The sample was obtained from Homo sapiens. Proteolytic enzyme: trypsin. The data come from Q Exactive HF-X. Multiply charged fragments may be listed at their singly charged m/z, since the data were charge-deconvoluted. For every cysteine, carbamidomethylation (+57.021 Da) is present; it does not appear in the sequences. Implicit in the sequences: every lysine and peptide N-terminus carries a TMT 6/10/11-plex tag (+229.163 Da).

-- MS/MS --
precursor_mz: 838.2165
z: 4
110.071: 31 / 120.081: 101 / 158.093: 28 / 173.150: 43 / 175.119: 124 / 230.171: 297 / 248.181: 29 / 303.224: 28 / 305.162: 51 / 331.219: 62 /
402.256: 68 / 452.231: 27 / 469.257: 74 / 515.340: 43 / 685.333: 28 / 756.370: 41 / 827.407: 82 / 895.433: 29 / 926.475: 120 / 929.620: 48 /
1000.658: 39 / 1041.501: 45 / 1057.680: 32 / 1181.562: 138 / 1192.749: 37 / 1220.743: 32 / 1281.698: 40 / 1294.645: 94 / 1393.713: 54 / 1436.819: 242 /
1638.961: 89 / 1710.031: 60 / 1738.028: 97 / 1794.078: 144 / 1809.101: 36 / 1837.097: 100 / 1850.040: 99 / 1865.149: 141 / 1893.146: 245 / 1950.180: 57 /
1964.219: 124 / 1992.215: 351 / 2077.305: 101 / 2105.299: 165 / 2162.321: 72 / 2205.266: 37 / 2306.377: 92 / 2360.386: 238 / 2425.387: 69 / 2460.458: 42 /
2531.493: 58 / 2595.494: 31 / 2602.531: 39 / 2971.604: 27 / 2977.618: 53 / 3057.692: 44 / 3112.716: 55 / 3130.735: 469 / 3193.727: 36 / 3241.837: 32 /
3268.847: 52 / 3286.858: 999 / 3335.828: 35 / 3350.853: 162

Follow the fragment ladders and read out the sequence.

Given a precursor m/z of 838.2165 and a charge of 4+, the neutral mass equals 3348.837 Da.

y series from the C-terminal end, starting value H2O + H+ (19.018):
y1 175.119: +156.101 = R
y3 469.257: +294.138 = tentatively F + F
y5 685.333: +216.076 = a gap consistent with D + T, or E + S
y6 756.370: +71.037 = A
y7 827.407: +71.037 = A
y8 926.475: +99.068 = V
y9 1041.501: +115.026 = D
Last y ion to MH+: 2308.34 = a gap, left open

b series, N-terminal residue first, counted from a proton (1.007):
b1 331.219: +330.212 = T with the terminal +229.16
b2 402.256: +71.037 = A
b3 515.340: +113.084 = L/I
b5 929.620: +414.280 = a gap consistent with G + K(+229.16)
b6 1000.658: +71.038 = A
b7 1057.680: +57.022 = G
b8 1220.743: +163.063 = Y
b10 1436.819: +216.076 = a gap consistent with D + T, or E + S
b11 1794.078: +357.259 = K(+229.16)
b12 1893.146: +99.068 = V
b13 1992.215: +99.069 = V
b14 2105.299: +113.084 = L/I
b15 2162.321: +57.022 = G

b 2162.321 plus y 1041.501 differs from the neutral mass plus two protons by 147.03 = M(+15.99)

The steps fix TAL[gap 414.280]AGY[gap 216.076]KVVLGM[Oxidation]DVAA[gap 216.076][gap 294.138]R, where a mass stands for residues that they leave open. L stands for leucine or isoleucine, which have the same mass.

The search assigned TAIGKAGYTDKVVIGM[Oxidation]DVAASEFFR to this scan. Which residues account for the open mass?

Gap 414.280 -> GK[TMT6plex] (414.279)
Gap 216.076 -> TD (216.075)
Gap 216.076 -> SE (216.075)
Gap 294.138 -> FF (294.137)
The whole peptide comes to 3348.836 Da, against 3348.837 measured.

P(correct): 99%
Fragment assignments:
120.081	imm F
158.093	y(1)-NH3+
175.119	y(1)+
230.171	tag ion
303.224	a(1)+
305.162	y(2)-NH3+
331.219	b(1)+
402.256	b(2)+
452.231	y(3)-NH3+
469.257	y(3)+
515.340	b(3)+
685.333	y(5)+
756.370	y(6)+
827.407	y(7)+
926.475	y(8)+
929.620	b(5)+
1000.658	b(6)+
1041.501	y(9)+
1057.680	b(7)+
1181.562	y(11)-CH4SO+
1192.749	a(8)+
1220.743	b(8)+
1294.645	y(12)-CH4SO+
1393.713	y(13)-CH4SO+
1436.819	b(10)+
1794.078	b(11)+
1850.040	y(15)-CH4SO+
1865.149	a(12)+
1893.146	b(12)+
1964.219	a(13)+
1992.215	b(13)+
2077.305	a(14)+
2105.299	b(14)+
2162.321	b(15)+
2360.386	b(17)-CH4SO+